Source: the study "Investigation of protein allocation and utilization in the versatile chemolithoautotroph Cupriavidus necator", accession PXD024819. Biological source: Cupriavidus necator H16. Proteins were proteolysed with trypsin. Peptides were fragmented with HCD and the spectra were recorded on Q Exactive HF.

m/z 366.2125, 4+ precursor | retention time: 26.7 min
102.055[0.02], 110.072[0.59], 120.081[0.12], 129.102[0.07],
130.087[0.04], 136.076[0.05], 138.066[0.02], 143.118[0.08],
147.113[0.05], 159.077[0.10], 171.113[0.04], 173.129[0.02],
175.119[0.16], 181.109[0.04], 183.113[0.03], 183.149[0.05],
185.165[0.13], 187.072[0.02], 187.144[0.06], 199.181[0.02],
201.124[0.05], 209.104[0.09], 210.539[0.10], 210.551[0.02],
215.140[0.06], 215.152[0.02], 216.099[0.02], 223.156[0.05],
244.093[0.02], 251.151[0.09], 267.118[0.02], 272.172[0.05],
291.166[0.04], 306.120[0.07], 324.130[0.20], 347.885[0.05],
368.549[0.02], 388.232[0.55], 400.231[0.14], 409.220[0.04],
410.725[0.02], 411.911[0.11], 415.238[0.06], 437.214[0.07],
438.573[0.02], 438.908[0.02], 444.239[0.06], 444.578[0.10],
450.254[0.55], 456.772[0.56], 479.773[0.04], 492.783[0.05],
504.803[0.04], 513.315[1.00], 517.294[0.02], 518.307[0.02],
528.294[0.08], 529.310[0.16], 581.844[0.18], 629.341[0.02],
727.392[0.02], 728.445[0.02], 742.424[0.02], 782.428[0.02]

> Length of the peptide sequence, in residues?
The peptide is 13 residues long.

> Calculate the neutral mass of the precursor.
1460.821 Da, found by subtracting 1.00728 from the m/z and multiplying the difference by 4.

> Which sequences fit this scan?
IDAHLLNRPGVTR
Assignment confidence: 0.99

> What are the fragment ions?
175.119 y(1)
529.310 y(5)
400.231 y(7)(2+)
456.772 y(8)(2+)
513.315 y(9)(2+)
581.844 y(10)(2+)
388.232 y(10)(3+)
411.911 y(11)(3+)
450.254 y(12)(3+)
437.214 b(4)
782.428 y(7)-NH3
504.803 y(9)-NH3(2+)
201.124 a(2)
409.220 a(4)
159.077 int(DA-CO)
181.109 int(AH-CO)
187.072 int(DA)
209.104 int(AH)
223.156 int(HL-CO)
251.151 int(HL)
324.130 int(DAH)
110.072 imm. H

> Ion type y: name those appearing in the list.
y1, y5, y7, y8, y9, y10, y11 and y12.